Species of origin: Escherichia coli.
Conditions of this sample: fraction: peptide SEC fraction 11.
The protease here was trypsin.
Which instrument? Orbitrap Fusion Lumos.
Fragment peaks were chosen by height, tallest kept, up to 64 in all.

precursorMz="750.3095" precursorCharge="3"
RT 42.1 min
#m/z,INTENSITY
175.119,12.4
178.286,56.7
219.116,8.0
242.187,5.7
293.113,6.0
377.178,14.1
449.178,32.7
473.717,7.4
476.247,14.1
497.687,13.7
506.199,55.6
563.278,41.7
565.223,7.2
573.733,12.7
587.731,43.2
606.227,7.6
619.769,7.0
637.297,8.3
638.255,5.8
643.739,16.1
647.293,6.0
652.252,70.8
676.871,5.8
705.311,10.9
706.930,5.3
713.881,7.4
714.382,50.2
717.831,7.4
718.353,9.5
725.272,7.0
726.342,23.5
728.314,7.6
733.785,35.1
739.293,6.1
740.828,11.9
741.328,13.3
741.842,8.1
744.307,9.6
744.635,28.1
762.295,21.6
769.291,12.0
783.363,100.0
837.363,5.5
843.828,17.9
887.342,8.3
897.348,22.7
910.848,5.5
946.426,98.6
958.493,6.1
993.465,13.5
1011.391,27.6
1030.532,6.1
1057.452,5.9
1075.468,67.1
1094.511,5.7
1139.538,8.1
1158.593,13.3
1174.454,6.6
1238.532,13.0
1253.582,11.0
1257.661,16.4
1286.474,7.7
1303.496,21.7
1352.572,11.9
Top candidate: HTHDDYQNYEYGYSVSDR, confident
Modifications: none; Theoretical neutral mass: 2247.9094 Da; Error: -1.2 ppm; Cleavages seen: 12 of 17; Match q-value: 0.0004; Source protein: tRNA hydroxylation protein P (trhP, P76403); Residues: 342-359; Protein's organism: Escherichia coli; Measured neutral mass: 2247.907 Da; Residues whose order the peaks leave open: H1-D5, S16-D17
Marked peaks:
175.119	y1
293.113	YE internal
377.178	y3
449.178	b7^2
473.717	y8^2
476.247	y4
497.687	b8-17^2
506.199	b8^2
563.278	y5
587.731	b9^2
606.227	b5
619.769	y10^2
643.739	b10-17^2
652.252	b10^2
725.272	b11-17^2
726.342	y6
733.785	b11^2
740.828	y12^2
741.328	y12^2+i
744.307	parent-18^3
744.635	parent-17^3
762.295	b12^2
769.291	b6
783.363	y7
843.828	b13^2
887.342	b14^2
897.348	b7
946.426	y8
1011.391	b8
1057.452	y9-18
1075.468	y9
1174.454	b9
1238.532	y10
1286.474	b10-17
1303.496	b10
1352.572	y11